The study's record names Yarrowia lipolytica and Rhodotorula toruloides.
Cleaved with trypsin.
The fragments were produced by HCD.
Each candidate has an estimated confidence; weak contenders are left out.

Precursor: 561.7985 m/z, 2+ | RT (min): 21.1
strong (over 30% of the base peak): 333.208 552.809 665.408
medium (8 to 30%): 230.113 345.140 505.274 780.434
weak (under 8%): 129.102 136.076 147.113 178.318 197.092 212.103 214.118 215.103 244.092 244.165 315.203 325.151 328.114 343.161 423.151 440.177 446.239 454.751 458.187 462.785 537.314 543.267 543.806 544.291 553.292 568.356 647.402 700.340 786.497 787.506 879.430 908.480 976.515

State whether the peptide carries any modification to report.
Yes, the peptide is modified: acetylation on the N-terminus.

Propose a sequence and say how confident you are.
[Acetyl]-ATQDPPRAPK [confident, 99%]

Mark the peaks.
147.113 is y1 | 244.165 is y2 | 315.203 is y3 | 568.356 is y5 | 665.408 is y6 | 333.208 is y6 2+ | 780.434 is y7 | 454.751 is y8 2+ | 505.274 is y9 2+ | 215.103 is b2 | 343.161 is b3 | 458.187 is b4 | 879.430 is b8 | 129.102 is y1-H2O | 446.239 is y8-NH3 2+ | 197.092 is b2-H2O | 325.151 is b3-H2O | 440.177 is b4-H2O | 212.103 is int TQ-H2O | 230.113 is int TQ | 244.092 is int QD | 345.140 is int TQD

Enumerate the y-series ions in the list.
y1, y2, y3, y5, y6, y7, y8 and y9.

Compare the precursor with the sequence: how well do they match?
Error -0.4 ppm vs. calculated m/z 561.7987.